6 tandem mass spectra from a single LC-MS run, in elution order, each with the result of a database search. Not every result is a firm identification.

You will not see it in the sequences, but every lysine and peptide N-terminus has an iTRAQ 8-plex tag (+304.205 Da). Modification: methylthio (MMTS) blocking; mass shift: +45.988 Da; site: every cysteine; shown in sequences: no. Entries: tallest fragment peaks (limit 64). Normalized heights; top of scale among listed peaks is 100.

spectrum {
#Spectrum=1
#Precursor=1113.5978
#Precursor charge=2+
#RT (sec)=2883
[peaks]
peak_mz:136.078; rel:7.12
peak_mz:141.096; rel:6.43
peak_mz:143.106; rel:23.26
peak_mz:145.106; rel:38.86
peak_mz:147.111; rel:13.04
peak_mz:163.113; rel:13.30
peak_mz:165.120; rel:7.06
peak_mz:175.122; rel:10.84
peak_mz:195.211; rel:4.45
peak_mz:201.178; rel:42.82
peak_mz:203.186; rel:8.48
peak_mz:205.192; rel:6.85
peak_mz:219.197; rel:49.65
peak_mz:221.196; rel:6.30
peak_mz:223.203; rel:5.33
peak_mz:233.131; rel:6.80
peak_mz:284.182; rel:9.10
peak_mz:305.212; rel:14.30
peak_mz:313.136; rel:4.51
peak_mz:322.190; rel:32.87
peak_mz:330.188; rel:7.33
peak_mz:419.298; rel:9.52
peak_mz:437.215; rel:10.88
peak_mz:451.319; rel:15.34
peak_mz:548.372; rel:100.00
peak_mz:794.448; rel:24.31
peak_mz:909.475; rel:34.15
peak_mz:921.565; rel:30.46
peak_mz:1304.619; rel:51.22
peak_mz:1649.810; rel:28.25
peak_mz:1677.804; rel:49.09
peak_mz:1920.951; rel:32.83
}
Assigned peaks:
451.319  y1 +K
548.372  y2 +P
921.565  y5 +PYL
794.448  b4
909.475  b5 +D
1304.619  b8 +EEH
136.078  immonium Y
305.212  intact tag
Interpretation: RAFDDEEHPYLPK picked at isotope +1
Match probability: 80%
Alternatives: n/a

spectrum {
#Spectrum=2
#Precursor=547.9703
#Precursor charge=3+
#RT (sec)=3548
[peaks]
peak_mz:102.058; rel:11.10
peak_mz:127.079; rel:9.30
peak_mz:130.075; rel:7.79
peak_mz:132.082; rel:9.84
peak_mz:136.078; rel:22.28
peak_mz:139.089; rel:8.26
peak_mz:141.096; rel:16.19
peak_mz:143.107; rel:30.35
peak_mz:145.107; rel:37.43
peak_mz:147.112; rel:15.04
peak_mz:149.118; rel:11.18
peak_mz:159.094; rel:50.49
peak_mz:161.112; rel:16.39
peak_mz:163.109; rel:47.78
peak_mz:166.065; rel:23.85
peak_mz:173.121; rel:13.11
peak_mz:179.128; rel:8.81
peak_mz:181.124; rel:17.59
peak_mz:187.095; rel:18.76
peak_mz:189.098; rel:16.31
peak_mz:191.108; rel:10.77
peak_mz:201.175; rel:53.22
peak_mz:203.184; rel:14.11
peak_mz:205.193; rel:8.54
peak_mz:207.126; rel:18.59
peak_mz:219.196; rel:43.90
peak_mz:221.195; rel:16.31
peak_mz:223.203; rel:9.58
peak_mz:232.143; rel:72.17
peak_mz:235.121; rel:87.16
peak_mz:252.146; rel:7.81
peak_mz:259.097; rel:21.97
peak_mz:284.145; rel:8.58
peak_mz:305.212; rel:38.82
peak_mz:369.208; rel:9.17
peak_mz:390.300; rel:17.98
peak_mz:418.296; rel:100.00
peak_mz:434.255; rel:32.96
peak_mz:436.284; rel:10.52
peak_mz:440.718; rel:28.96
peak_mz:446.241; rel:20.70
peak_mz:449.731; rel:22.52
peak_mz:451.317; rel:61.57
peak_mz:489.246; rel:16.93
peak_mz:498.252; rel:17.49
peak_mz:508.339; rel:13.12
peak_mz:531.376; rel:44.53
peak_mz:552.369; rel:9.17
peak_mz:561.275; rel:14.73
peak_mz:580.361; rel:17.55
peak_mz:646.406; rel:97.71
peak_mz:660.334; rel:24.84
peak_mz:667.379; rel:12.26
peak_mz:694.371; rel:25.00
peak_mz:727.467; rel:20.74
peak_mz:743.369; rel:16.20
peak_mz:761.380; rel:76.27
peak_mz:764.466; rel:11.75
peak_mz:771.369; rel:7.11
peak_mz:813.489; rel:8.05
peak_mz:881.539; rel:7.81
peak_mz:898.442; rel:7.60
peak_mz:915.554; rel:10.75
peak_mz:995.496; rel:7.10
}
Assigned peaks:
232.143  y2 +GR
446.241  y4 +VD
660.334  y6 +VD
761.380  y7 +T
898.442  y8 +H
449.731  y8++
995.496  y9 +P
498.252  y9++
418.296  b1 +I
531.376  b2 +I
646.406  b3 +D
743.369  y7-H2O
440.718  y8-H2O++
489.246  y9-H2O++
390.300  a1
305.212  intact tag
Interpretation: IIDPHTVDVDGR picked at isotope +1
Match probability: 99%
Alternatives: n/a
Modifications: only the fixed ones
Calculated monoisotopic mass: 1639.8836 Da
Bond coverage: 8 of 11

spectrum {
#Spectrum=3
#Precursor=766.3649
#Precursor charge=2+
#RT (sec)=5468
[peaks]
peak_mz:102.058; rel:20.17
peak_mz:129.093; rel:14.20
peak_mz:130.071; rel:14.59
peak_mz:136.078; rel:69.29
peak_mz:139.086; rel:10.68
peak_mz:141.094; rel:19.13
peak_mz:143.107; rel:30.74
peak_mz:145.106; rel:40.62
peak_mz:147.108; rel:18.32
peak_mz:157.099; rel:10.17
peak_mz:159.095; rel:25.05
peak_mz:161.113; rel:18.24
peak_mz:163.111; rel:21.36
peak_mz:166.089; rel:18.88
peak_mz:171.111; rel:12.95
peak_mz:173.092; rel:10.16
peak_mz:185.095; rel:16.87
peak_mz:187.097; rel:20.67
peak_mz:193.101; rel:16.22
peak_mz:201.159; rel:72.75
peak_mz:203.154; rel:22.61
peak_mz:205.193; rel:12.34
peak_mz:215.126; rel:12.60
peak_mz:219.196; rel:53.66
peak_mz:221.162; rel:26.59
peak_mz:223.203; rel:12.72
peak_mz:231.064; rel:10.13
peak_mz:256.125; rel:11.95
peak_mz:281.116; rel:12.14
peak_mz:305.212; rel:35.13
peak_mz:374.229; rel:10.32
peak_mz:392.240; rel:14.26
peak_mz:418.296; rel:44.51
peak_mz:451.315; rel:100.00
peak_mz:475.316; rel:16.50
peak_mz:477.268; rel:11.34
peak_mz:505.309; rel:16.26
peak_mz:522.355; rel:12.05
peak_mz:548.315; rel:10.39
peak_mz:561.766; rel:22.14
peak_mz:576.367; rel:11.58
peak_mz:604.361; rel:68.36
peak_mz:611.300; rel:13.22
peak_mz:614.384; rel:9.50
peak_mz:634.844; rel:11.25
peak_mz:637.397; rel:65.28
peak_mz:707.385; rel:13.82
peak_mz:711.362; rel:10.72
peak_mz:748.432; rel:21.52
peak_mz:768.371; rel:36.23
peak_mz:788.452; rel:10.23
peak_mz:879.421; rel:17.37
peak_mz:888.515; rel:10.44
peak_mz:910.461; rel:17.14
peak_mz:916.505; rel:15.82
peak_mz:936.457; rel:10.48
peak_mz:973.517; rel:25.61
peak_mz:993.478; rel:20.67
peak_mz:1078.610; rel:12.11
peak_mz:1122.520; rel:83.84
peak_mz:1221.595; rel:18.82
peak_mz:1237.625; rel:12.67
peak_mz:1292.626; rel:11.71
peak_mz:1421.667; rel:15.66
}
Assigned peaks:
166.089  y1 +F
281.116  y2 +D
418.296  b1 +L
475.316  b2 +G
604.361  b3 +E
788.452  b5 +PS
916.505  b6 +Q
973.517  b7 +G
576.367  a3
888.515  a6
136.078  immonium Y
305.212  intact tag
Interpretation: LGEPSQGYDDF
Match probability: 99%
Alternatives: n/a
Modifications: only the fixed ones
Calculated monoisotopic mass: 1530.7145 Da
Bond coverage: 8 of 10
Source protein: Putative ADF/Cofilin, ADF-H/Gelsolin-like domain-containing protein (Lalb_Chr18g0057681, A0A6A5P0B9)

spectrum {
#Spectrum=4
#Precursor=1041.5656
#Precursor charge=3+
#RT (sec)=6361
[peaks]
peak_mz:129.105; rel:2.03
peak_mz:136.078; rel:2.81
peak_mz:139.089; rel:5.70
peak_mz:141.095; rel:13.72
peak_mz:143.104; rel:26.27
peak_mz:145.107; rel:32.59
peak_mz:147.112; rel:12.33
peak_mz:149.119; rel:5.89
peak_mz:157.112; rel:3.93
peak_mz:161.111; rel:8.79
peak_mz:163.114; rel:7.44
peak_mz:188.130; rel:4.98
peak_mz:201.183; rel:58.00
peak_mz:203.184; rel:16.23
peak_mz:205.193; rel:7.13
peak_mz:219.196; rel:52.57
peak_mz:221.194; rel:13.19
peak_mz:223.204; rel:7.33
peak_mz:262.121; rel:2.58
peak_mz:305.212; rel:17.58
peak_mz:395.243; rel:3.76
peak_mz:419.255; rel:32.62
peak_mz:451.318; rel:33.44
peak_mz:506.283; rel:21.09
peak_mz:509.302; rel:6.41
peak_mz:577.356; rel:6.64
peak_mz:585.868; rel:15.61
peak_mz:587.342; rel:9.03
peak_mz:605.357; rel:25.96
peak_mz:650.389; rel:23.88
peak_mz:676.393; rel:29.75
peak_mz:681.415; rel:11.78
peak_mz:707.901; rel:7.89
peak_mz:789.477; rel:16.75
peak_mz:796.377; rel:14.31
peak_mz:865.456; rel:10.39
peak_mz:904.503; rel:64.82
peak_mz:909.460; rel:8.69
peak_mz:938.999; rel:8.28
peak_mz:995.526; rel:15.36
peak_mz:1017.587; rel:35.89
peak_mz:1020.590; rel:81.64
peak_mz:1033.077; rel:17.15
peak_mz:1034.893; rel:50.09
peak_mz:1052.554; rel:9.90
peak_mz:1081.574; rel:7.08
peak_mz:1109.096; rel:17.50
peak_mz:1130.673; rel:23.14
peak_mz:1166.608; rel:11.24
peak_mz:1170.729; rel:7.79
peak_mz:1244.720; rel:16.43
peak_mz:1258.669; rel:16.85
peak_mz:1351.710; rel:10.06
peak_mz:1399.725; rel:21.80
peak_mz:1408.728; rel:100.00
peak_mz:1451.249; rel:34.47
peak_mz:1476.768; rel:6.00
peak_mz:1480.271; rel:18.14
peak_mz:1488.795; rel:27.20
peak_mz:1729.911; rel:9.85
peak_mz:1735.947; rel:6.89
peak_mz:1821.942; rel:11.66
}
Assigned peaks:
451.318  y1 +K
681.415  y3 +TE
1170.729  y5 +GK
585.868  y5++
650.389  y6++ +E
707.901  y7++ +D
1729.911  y10 +GEE
865.456  y10++
938.999  y11++ +F
1052.554  y13++ +IN
1109.096  y14++ +I
1166.608  y15++ +D
1258.669  y17++ +AL
1351.710  y19++ +SV
419.255  b1 +N
506.283  b2 +S
605.357  b3 +V
676.393  b4 +A
789.477  b5 +L
904.503  b6 +D
1017.587  b7 +I
1130.673  b8 +I
1244.720  b9 +N
587.342  b3-H2O
577.356  a3
1034.893  precursor-H2O+++
305.212  intact tag
Interpretation: NSVALDIINFGEEDEGKTEK picked at isotope +2
Match probability: 99%
Alternatives: n/a
Modifications: only the fixed ones
Calculated monoisotopic mass: 3119.6755 Da
Bond coverage: 15 of 19

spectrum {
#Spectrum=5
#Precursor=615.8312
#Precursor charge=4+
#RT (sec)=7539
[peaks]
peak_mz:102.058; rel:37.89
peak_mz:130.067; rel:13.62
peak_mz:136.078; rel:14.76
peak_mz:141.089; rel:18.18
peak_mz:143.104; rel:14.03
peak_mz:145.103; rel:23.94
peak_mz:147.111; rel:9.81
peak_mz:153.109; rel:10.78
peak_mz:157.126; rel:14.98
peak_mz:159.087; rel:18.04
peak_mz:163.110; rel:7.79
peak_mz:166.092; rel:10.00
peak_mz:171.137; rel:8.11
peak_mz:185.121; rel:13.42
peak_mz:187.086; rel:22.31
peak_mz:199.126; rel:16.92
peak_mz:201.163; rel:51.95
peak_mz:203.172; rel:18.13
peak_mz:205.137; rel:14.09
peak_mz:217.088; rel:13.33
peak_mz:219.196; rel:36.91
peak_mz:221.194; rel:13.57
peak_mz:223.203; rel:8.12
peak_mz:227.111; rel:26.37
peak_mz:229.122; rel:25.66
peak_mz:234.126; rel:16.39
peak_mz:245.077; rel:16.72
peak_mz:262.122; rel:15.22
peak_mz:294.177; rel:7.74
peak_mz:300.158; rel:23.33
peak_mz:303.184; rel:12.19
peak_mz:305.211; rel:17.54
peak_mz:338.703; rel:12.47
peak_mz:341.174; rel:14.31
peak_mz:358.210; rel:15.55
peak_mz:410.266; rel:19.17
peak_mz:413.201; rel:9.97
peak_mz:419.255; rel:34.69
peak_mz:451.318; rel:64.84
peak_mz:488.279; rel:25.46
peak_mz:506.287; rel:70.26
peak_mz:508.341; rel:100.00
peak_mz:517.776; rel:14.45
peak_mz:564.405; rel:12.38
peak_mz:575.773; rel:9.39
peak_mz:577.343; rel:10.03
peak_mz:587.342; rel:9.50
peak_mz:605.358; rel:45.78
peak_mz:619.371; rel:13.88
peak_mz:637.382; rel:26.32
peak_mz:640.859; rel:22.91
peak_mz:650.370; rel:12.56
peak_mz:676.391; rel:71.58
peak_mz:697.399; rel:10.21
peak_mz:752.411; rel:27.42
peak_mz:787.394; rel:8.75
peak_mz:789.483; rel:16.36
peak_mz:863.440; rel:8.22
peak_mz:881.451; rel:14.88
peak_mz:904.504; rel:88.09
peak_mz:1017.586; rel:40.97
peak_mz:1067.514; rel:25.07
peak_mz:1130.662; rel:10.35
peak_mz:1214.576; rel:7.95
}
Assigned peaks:
451.318  y1 +K
508.341  y2 +G
637.382  y3 +E
752.411  y4 +D
881.451  y5 +E
1067.514  y7 +GE
1214.576  y8 +F
419.255  b1 +N
506.287  b2 +S
605.358  b3 +V
676.391  b4 +A
789.483  b5 +L
904.504  b6 +D
1017.586  b7 +I
1130.662  b8 +I
619.371  y3-H2O
863.440  y5-H2O
488.279  b2-H2O
587.342  b3-H2O
245.077  internal-ED
305.211  intact tag
Interpretation: NSVALDIINFGEEDEGK picked at isotope +2
Match probability: 95%
Alternatives: n/a
Modifications: only the fixed ones
Calculated monoisotopic mass: 2457.2849 Da
Bond coverage: 15 of 16

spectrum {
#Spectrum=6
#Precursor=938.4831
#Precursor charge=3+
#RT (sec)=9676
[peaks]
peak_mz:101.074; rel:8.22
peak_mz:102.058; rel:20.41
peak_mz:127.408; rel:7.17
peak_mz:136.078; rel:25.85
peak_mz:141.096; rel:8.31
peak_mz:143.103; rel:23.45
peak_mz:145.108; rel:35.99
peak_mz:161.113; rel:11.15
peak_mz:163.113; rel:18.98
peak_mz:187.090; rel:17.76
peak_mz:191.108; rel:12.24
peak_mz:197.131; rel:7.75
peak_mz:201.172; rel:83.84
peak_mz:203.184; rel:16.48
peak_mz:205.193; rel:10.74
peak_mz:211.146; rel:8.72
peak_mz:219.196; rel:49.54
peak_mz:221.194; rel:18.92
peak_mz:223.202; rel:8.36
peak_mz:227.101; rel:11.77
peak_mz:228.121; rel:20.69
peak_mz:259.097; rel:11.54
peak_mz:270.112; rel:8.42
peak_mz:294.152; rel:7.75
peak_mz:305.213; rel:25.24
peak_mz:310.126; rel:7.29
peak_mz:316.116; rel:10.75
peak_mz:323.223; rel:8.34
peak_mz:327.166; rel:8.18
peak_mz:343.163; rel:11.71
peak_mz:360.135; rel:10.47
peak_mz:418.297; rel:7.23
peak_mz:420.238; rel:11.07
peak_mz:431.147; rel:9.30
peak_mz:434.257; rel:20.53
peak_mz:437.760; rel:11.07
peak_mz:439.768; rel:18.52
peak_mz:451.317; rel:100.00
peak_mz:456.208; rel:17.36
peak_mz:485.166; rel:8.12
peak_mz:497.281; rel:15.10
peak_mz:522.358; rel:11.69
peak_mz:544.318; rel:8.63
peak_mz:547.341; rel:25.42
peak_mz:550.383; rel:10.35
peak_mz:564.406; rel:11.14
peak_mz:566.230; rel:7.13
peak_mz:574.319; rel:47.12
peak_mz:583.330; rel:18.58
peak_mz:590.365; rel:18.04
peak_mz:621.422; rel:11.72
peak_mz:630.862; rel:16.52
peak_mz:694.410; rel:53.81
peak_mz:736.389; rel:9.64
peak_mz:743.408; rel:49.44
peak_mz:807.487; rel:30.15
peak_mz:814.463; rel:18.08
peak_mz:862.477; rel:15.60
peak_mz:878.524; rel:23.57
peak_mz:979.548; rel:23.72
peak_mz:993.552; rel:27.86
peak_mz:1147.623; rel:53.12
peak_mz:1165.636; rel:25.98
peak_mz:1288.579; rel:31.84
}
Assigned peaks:
451.317  y1 +K
814.463  y4 +AYE
1288.579  y8
434.257  b1 +E
547.341  b2 +L
694.410  b3 +F
807.487  b4 +L
878.524  b5 +A
993.552  b6 +D
1165.636  b8 +AT
1147.623  b8-H2O
316.116  internal-DEA
136.078  immonium Y
305.213  intact tag
Interpretation: ELFLADATLFVDDDEAYEK picked at isotope +1
Match probability: 99%
Alternatives: n/a
Modifications: only the fixed ones
Calculated monoisotopic mass: 2811.4316 Da
Bond coverage: 10 of 18
Source protein: C3H1-type domain-containing protein (LLUT_LOCUS18039, A0AAV1X6Z0)

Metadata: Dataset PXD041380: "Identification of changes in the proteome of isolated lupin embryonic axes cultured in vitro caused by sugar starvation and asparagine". Species in the dataset: Lupinus albus and Lupinus mutabilis. The study asks how sugar starvation and asparagine feeding change the proteome of lupin embryonic axes, with a focus on lipid breakdown, peroxisomes and autophagy. Embryonic axes of white lupin and Andean lupin were isolated from imbibed seeds and cultured for 96 h in the dark on Heller medium with or without 60 mM sucrose, each with or without 35 mM asparagine. Proteins were compared by multiplexed iTRAQ labelling in three independent experiments. Sample details: material: embryonic axes; time: 96 h in vitro culture; medium: Heller medium. The enzyme used for digestion was trypsin. Mass spectrometer used: Q Exactive.